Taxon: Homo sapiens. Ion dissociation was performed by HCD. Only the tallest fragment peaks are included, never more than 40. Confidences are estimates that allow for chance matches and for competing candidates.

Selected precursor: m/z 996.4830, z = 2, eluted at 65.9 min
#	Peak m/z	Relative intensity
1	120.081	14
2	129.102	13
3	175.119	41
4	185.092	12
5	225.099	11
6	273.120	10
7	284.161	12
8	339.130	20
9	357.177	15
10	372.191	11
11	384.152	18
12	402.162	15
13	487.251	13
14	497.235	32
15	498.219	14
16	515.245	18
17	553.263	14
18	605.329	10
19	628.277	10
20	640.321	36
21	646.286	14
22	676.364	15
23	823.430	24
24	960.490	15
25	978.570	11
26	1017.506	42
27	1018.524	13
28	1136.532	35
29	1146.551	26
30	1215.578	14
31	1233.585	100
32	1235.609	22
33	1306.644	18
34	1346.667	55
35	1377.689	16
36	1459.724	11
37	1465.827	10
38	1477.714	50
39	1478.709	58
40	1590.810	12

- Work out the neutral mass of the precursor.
  Taking the proton mass 1.00728 off the m/z and then multiplying by 2 gives 1990.951 Da.

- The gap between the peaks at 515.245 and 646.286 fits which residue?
  Observed difference: 131.041. Matching residue: methionine (M). Residue mass: 131.040.

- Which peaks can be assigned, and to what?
  y11+ = 1233.59, y13+ isotope = 1478.71, y12+ = 1346.67, y13+ = 1477.71, y9+ = 1017.51, y1+ = 175.12, b5-H2O+ = 497.24, y10+ = 1146.55, y7+ = 823.43, b4-H2O+ = 384.15, b5+ = 515.25, y6+ = 676.36, y8+ = 960.49, b4+ = 402.16, b5-NH3+ = 498.22, y11-H2O+ = 1215.58, imm. F = 120.08, b6+ = 646.29, a5+ = 487.25, y14+ = 1590.81, internal TGN = 273.12, y5+ = 605.33, b6-H2O+ = 628.28

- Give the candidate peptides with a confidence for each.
  ETGNLMISEGHFASETIR
Est. probability: 99%

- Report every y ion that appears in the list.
  y1, y5, y6, y7, y8, y9, y10, y11, y12, y13 and y14.

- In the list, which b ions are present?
  b4, b5 and b6.

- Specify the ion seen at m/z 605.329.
  The peak at m/z 605.329 belongs to y5+, i.e. the last 5 residues (SETIR), charge 1+.